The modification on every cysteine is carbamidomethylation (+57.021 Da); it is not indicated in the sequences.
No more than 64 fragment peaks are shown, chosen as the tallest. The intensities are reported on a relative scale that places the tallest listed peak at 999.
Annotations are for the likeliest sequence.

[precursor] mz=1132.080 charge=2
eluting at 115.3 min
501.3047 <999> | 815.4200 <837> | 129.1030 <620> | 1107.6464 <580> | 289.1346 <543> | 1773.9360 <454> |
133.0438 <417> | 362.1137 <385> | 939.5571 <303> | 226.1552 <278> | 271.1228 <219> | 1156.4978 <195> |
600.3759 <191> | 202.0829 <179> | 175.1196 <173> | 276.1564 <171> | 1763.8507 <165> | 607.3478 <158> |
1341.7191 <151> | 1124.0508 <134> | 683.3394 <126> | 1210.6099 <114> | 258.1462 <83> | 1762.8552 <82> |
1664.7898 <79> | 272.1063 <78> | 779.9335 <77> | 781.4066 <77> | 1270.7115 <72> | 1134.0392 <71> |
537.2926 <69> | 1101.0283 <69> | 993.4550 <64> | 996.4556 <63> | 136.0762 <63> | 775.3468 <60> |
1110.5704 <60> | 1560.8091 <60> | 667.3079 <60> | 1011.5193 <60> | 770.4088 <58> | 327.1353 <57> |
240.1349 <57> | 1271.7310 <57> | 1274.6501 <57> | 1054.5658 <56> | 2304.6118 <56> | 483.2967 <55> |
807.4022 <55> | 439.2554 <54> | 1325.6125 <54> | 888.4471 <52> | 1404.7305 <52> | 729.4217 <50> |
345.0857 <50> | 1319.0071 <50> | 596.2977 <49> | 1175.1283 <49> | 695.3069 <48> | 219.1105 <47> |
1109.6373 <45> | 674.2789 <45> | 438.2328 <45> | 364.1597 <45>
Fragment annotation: 276.16 y2+, 501.30 y4+, 600.38 y5+, 729.42 y6+, 939.56 y8+, 1107.65 y10+, 1270.71 y11+, 1773.94 y16+, 202.08 b2+, 362.11 b3+, 775.35 b7+, 993.46 b9+, 1156.50 b10+, 1762.86 b16+, 129.10 y1-H2O+, 258.15 y2-H2O+, 483.30 y4-H2O+, 345.09 b3-NH3+, 226.16 int KP, 289.13 int CK, 439.26 int PLEV, 607.35 int PAPLEV, 667.31 int PSTFAY, 133.04 Imm-C(cam), 136.08 Imm-Y, 1763.85 b16+ M+1
ID: SNCKPSTFAYPAPLEVPKEK
Posterior probability: 99%
Could also be: nothing close
Mods: only the fixed ones | Chemical formula: C102H159N25O31S | Monoisotopic mass: 2262.1355 Da | Backbone bonds with an ion: 11 of 19 | Source protein: 26S proteasome non-ATPase regulatory subunit 1 (PSMD1, Q99460) | Organism: Homo sapiens | Observed mass: 2262.145 Da | Order taken from the database: S1-N2, P5-T7, F8-A9, P11-A12, P13-L14, P17-K18, E19-K20

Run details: The sample originates from Homo sapiens. The sample: material: cell line; strain: IOSE397. Enzymatic digestion was performed using trypsin. Fragmentation method: HCD.